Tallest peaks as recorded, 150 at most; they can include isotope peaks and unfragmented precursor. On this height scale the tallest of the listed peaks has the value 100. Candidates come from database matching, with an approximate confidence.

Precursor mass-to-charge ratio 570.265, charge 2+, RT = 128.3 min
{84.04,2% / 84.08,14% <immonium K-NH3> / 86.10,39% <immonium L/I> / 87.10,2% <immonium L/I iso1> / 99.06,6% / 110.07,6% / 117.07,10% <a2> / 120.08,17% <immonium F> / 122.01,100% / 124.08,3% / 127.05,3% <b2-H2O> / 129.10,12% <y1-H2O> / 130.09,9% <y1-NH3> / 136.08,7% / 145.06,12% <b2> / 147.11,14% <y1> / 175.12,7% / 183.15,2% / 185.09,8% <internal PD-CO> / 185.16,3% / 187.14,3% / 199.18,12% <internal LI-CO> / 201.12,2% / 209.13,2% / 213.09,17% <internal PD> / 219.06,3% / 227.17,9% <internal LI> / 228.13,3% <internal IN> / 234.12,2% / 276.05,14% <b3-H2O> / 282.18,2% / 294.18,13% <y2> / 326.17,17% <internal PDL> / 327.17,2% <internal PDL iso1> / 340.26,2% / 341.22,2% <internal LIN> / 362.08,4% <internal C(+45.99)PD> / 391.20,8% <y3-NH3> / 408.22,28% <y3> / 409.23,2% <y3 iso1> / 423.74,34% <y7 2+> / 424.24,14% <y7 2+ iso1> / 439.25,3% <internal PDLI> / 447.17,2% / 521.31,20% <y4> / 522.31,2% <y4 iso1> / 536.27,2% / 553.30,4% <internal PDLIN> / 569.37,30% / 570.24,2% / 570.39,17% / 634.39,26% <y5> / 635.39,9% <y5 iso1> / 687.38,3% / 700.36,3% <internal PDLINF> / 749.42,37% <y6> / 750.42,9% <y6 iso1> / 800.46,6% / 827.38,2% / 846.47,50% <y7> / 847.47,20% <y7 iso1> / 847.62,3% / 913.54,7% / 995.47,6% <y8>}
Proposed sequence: GSC(+45.99)PDLINFK, probability 99%
Modified residues: methylthio (MMTS) blocking on C3
Elemental formula: C49H78N12O15S2
Theoretical neutral mass: 1138.5151 Da
Backbone bonds with an ion: 8 of 9
From protein: Uncharacterized protein YOL098C (YOL098C, Q12496)
Residues the ladder does not order: G1-S2

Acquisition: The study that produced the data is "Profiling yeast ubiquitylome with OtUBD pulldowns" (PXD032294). Sample species: Saccharomyces cerevisiae. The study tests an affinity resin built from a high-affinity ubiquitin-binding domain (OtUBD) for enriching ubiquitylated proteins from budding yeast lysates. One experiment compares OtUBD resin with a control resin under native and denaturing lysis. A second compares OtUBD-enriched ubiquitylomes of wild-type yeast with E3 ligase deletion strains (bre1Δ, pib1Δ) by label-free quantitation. The protein sample was treated with trypsin for digestion. The instrument used was Q Exactive.